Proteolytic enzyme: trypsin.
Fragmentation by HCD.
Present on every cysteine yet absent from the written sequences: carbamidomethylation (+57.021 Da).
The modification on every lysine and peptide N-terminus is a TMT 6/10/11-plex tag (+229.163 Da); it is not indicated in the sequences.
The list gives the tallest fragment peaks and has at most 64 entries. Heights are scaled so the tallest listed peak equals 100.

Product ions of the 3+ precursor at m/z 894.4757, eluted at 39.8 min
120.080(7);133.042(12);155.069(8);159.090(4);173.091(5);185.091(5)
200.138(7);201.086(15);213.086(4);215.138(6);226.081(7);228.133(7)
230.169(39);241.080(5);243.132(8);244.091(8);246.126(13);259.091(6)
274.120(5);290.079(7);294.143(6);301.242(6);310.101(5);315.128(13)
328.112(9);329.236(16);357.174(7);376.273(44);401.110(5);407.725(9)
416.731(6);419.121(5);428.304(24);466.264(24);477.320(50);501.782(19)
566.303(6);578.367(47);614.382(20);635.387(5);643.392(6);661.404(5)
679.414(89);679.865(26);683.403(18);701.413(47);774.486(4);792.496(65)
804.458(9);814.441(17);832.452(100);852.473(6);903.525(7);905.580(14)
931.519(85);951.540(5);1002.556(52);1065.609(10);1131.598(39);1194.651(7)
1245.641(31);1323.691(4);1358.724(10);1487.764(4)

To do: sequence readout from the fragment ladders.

Precursor record: m/z 894.4757 | charge 3+ | neutral mass 2680.405 Da.

y series | from C-terminus | start H2O + H+ (19.018):
y1 376.273: +357.255 = K(+229.16)
y2 477.320: +101.047 = T
y3 578.367: +101.047 = T
y4 679.414: +101.047 = T
y5 792.496: +113.082 = L/I
y6 905.580: +113.084 = L/I
y7 1065.609: +160.029 = C(+57.02)
y8 1194.651: +129.042 = E
y9 1323.691: +129.040 = E
Taking the last y ion from MH+ leaves 1357.72 = an open gap

b ions: N-terminus first, starting mass one proton (1.007):
b1 329.236: +328.229 = V with the terminal +229.16
b2 428.304: +99.068 = V
b3 614.382: +186.078 = W
b4 701.413: +87.031 = S
b5 832.452: +131.039 = M
b6 931.519: +99.067 = V
b7 1002.556: +71.037 = A
b8 1131.598: +129.042 = E
b9 1245.641: +114.043 = N
b10 1358.724: +113.083 = L/I
b11 1487.764: +129.040 = E

VVWSMVAENLEECIITTTK, calculated mass 2680.422 Da, is the peptide that was matched. The mass differences alone cannot distinguish L from I.

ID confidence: 99%
Peak assignments:
y1: 376.273
y2: 477.320
y3: 578.367
y4: 679.414
y5: 792.496
y6: 905.580
y7: 1065.609
y8: 1194.651
y9: 1323.691
b1: 329.236
b2: 428.304
b3: 614.382
b4: 701.413
b5: 832.452
b6: 931.519
b7: 1002.556
b8: 1131.598
b9: 1245.641
b10: 1358.724
b11: 1487.764
y4-H2O: 661.404
y5-H2O: 774.486
b4-H2O: 683.403
b5-H2O: 814.441
a1: 301.242
a5: 804.458
a6: 903.525
int(AE-CO): 173.091
int(NL-CO): 200.138
int(AE): 201.086
int(IT): 215.138
int(EN-H2O): 226.081
int(NL): 228.133
int(EE-H2O): 241.080
int(LE): 243.132
int(EN): 244.091
int(CI-CO): 246.126
int(EE): 259.091
int(CI): 274.120
int(EC): 290.079
int(AEN): 315.128
int(ENL): 357.174
int(EEC-H2O): 401.110
int(EEC): 419.121
immonium C(cam): 133.042
immonium W: 159.090
whole tag: 230.169